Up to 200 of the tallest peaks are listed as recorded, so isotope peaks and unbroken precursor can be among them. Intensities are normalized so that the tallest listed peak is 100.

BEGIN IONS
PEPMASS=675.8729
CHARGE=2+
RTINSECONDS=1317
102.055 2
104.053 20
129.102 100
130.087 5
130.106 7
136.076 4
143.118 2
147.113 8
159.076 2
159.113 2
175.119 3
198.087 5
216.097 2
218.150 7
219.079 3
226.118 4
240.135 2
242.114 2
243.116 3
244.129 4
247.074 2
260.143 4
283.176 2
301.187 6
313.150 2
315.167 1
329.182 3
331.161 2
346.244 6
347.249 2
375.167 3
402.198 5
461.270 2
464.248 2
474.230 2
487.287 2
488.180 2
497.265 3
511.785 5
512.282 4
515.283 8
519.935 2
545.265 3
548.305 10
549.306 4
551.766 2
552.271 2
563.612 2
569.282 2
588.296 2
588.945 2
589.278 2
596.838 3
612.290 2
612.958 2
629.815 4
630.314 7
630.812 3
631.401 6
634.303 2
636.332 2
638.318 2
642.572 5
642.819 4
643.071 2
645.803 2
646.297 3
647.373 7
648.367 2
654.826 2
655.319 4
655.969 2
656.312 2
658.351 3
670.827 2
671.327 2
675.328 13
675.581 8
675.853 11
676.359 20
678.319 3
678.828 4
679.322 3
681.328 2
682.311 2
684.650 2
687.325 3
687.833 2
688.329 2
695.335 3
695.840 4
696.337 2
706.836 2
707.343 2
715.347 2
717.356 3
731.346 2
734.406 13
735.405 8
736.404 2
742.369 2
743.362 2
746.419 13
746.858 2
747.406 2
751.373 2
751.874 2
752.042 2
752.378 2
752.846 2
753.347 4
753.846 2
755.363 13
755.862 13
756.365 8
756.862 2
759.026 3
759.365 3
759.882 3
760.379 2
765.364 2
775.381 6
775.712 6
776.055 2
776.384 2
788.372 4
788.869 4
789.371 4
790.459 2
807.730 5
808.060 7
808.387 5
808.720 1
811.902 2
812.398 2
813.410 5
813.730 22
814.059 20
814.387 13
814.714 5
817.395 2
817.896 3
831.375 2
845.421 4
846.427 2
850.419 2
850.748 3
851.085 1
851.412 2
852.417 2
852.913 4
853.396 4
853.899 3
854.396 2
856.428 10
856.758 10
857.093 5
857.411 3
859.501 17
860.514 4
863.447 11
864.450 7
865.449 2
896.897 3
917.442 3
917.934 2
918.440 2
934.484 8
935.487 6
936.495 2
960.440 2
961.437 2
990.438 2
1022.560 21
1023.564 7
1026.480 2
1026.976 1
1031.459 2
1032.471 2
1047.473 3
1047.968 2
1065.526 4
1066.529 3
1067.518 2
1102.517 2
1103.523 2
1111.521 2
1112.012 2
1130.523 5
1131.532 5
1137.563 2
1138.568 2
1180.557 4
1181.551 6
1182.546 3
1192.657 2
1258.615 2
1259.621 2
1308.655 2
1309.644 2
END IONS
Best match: GTGLYLDTNIKR
P(correct): 99%
PTMs: none
Precursor mass error: +0.7 ppm
Share of listed intensity explained: 11%
Bonds covered: 6 of 11
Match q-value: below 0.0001
Protein match: Uncharacterized protein (Amuc_0677, B2UPX9)
Precursor neutral mass: 1349.731 Da
Peak labels: 1022.560 is y8, 859.501 is y7, 746.419 is y6, 1023.564 is y8 13C, 301.187 is a4, 198.087 is b3-H2O, 511.785 is y8++, 136.076 is imm. Y, 512.282 is y8++ 13C, 596.838 is y10++, 175.119 is y1, 329.182 is b4, 917.442 is b9-H2O, 918.440 is b9-H2O 13C, 1192.657 is y10, 216.097 is b3, 159.076 is b2, 474.230 is b5-H2O

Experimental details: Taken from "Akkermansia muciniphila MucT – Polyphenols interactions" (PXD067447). Species: Akkermansia muciniphila ATCC BAA-835. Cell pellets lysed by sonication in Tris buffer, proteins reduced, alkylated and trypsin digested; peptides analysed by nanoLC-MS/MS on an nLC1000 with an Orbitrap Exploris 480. Conditions of this sample: strain: MucT (ATCC BAA-835); material: cells; medium: basal medium; treatment: vehicle control; time: 12 h. Enzyme: trypsin. Fragmentation: HCD; instrument: Orbitrap Exploris 480.